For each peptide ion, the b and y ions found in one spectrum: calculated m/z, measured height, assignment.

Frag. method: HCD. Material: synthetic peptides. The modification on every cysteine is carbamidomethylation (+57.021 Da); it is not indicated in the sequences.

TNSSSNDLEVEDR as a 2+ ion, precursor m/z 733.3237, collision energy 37
- mz = 175.119; i = 93; ion = y1
- mz = 216.098; i = 100; ion = b2
- mz = 290.146; i = 61; ion = y2
- mz = 303.130; i = 20; ion = b3
- mz = 390.162; i = 1; ion = b4
- mz = 419.188; i = 42; ion = y3
- mz = 495.230; i = 1; ion = y8 2+
- mz = 518.257; i = 73; ion = y4
- mz = 647.299; i = 61; ion = y5
- mz = 760.384; i = 87; ion = y6
- mz = 875.411; i = 38; ion = y7
- mz = 989.453; i = 35; ion = y8
- mz = 1076.485; i = 51; ion = y9
- mz = 1163.517; i = 42; ion = y10
- mz = 1250.550; i = 55; ion = y11
- mz = 1364.592; i = 2; ion = y12

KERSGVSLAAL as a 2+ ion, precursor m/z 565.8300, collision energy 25
- mz = 132.102; i = 6; ion = y1
- mz = 203.139; i = 13; ion = y2
- mz = 258.145; i = 1; ion = b2
- mz = 274.176; i = 4; ion = y3
- mz = 372.704; i = 1; ion = b7 2+
- mz = 387.260; i = 1; ion = y4
- mz = 414.246; i = 1; ion = b3
- mz = 429.246; i = 11; ion = b8 2+
- mz = 464.764; i = 69; ion = b9 2+
- mz = 474.292; i = 1; ion = y5
- mz = 500.283; i = 100; ion = b10 2+
- mz = 657.368; i = 4; ion = b6
- mz = 717.414; i = 1; ion = y8
- mz = 744.400; i = 2; ion = b7
- mz = 857.484; i = 10; ion = b8
- mz = 873.515; i = 1; ion = y9
- mz = 928.521; i = 16; ion = b9
- mz = 999.558; i = 5; ion = b10
- mz = 1002.558; i = 2; ion = y10

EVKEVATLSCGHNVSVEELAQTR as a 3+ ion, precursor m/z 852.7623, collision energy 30
- mz = 175.119; i = 19; ion = y1
- mz = 229.118; i = 13; ion = b2
- mz = 357.213; i = 16; ion = b3
- mz = 475.262; i = 11; ion = y4
- mz = 486.256; i = 27; ion = b4
- mz = 588.346; i = 11; ion = y5
- mz = 713.343; i = 25; ion = b13 2+
- mz = 717.389; i = 16; ion = y6
- mz = 720.365; i = 12; ion = y13 2+
- mz = 762.877; i = 13; ion = b14 2+
- mz = 800.381; i = 14; ion = y14 2+
- mz = 843.897; i = 100; ion = y15 2+
- mz = 846.432; i = 45; ion = y7
- mz = 900.439; i = 20; ion = y16 2+
- mz = 945.500; i = 15; ion = y8
- mz = 950.963; i = 40; ion = y17 2+
- mz = 986.481; i = 94; ion = y18 2+
- mz = 1032.532; i = 75; ion = y9
- mz = 1036.016; i = 60; ion = y19 2+
- mz = 1100.537; i = 93; ion = y20 2+
- mz = 1131.600; i = 32; ion = y10
- mz = 1164.584; i = 26; ion = y21 2+
- mz = 1245.643; i = 29; ion = y11
- mz = 1686.786; i = 13; ion = y15

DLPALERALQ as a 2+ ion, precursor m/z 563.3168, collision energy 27
- mz = 147.076; i = 3; ion = y1
- mz = 229.118; i = 5; ion = b2
- mz = 260.160; i = 1; ion = y2
- mz = 326.171; i = 2; ion = b3
- mz = 331.198; i = 1; ion = y3
- mz = 365.216; i = 1; ion = y6 2+
- mz = 397.208; i = 2; ion = b4
- mz = 398.222; i = 1; ion = b7 2+
- mz = 433.740; i = 1; ion = b8 2+
- mz = 449.261; i = 100; ion = y8 2+
- mz = 487.299; i = 1; ion = y4
- mz = 490.282; i = 1; ion = b9 2+
- mz = 505.803; i = 1; ion = y9 2+
- mz = 510.292; i = 1; ion = b5
- mz = 616.341; i = 4; ion = y5
- mz = 639.335; i = 1; ion = b6
- mz = 729.425; i = 5; ion = y6
- mz = 795.436; i = 1; ion = b7
- mz = 800.462; i = 3; ion = y7
- mz = 866.473; i = 2; ion = b8
- mz = 897.515; i = 10; ion = y8
- mz = 979.557; i = 3; ion = b9

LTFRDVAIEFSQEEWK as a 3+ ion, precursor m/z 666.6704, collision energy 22
- mz = 147.113; i = 12; ion = y1
- mz = 215.139; i = 7; ion = b2
- mz = 333.192; i = 17; ion = y2
- mz = 360.172; i = 3; ion = y5 2+
- mz = 366.706; i = 4; ion = b6 2+
- mz = 402.224; i = 20; ion = b7 2+
- mz = 403.688; i = 11; ion = y6 2+
- mz = 458.766; i = 28; ion = b8 2+
- mz = 462.235; i = 9; ion = y3
- mz = 477.222; i = 45; ion = y7 2+
- mz = 518.309; i = 1; ion = b4
- mz = 523.287; i = 59; ion = b9 2+
- mz = 541.743; i = 14; ion = y8 2+
- mz = 591.277; i = 18; ion = y4
- mz = 596.822; i = 20; ion = b10 2+
- mz = 598.285; i = 16; ion = y9 2+
- mz = 633.336; i = 1; ion = b5
- mz = 633.804; i = 1; ion = y10 2+
- mz = 640.338; i = 12; ion = b11 2+
- mz = 704.367; i = 4; ion = b12 2+
- mz = 719.336; i = 28; ion = y5
- mz = 732.404; i = 12; ion = b6
- mz = 768.888; i = 8; ion = b13 2+
- mz = 803.441; i = 100; ion = b7
- mz = 806.368; i = 73; ion = y6
- mz = 833.410; i = 12; ion = b14 2+
- mz = 892.436; i = 15; ion = y14 2+
- mz = 916.525; i = 58; ion = b8
- mz = 926.449; i = 6; ion = b15 2+
- mz = 942.960; i = 4; ion = y15 2+
- mz = 953.436; i = 97; ion = y7
- mz = 1045.568; i = 53; ion = b9
- mz = 1082.479; i = 60; ion = y8
- mz = 1192.636; i = 9; ion = b10
- mz = 1195.563; i = 6; ion = y9
- mz = 1279.668; i = 1; ion = b11

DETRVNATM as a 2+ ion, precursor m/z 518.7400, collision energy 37
- mz = 150.058; i = 100; ion = y1
- mz = 245.077; i = 18; ion = b2
- mz = 251.106; i = 34; ion = y2
- mz = 346.124; i = 3; ion = b3
- mz = 358.172; i = 5; ion = b6 2+
- mz = 393.691; i = 2; ion = b7 2+
- mz = 502.226; i = 25; ion = b4
- mz = 601.294; i = 13; ion = b5
- mz = 691.356; i = 4; ion = y6
- mz = 715.337; i = 66; ion = b6
- mz = 786.374; i = 54; ion = b7
- mz = 792.403; i = 19; ion = y7
- mz = 887.422; i = 14; ion = b8

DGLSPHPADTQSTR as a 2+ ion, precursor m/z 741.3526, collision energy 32
- mz = 173.056; i = 1; ion = b2
- mz = 175.119; i = 3; ion = y1
- mz = 276.167; i = 1; ion = y2
- mz = 286.140; i = 8; ion = b3
- mz = 363.199; i = 1; ion = y3
- mz = 373.172; i = 5; ion = b4
- mz = 438.215; i = 5; ion = y8 2+
- mz = 470.225; i = 2; ion = b5
- mz = 491.257; i = 1; ion = y4
- mz = 506.744; i = 18; ion = y9 2+
- mz = 555.270; i = 23; ion = y10 2+
- mz = 592.305; i = 16; ion = y5
- mz = 598.786; i = 9; ion = y11 2+
- mz = 603.773; i = 1; ion = b12 2+
- mz = 607.283; i = 13; ion = b6
- mz = 655.328; i = 1; ion = y12 2+
- mz = 683.839; i = 20; ion = y13 2+
- mz = 704.336; i = 1; ion = b7
- mz = 707.332; i = 3; ion = y6
- mz = 775.373; i = 1; ion = b8
- mz = 778.369; i = 5; ion = y7
- mz = 875.422; i = 100; ion = y8
- mz = 890.400; i = 3; ion = b9
- mz = 991.448; i = 1; ion = b10
- mz = 1012.481; i = 10; ion = y9
- mz = 1109.533; i = 23; ion = y10
- mz = 1119.506; i = 1; ion = b11
- mz = 1196.565; i = 4; ion = y11
- mz = 1206.539; i = 1; ion = b12